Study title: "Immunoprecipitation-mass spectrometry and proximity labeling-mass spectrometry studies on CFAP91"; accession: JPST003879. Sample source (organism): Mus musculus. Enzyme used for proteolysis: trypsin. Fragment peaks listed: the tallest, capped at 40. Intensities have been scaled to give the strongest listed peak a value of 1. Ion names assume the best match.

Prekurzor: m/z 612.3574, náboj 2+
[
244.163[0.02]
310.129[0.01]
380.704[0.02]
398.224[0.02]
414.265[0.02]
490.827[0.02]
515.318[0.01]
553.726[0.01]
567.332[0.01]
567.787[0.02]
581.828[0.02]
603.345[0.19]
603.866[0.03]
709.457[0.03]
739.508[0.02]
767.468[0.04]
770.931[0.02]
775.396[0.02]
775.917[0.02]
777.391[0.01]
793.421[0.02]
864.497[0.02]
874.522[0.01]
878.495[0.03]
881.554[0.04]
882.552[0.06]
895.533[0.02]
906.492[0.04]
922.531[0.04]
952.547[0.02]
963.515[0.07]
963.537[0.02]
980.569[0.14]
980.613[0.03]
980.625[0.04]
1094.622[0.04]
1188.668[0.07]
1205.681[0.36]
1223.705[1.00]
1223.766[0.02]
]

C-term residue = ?
Lysine, written K.

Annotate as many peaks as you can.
[(244.163, "y2 +PK"), (414.265, "y4 +LG"), (515.318, "y5 +T"), (881.554, "y8 +LRP"), (980.625, "y9 +V"), (980.569, "b9"), (793.421, "b7-NH3"), (906.492, "b8-NH3"), (963.537, "b9-NH3"), (603.345, "prec-H2O^2"), (1223.705, "prec")]

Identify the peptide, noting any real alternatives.
QDVLRPTLGPK
Confidence in the match: very strong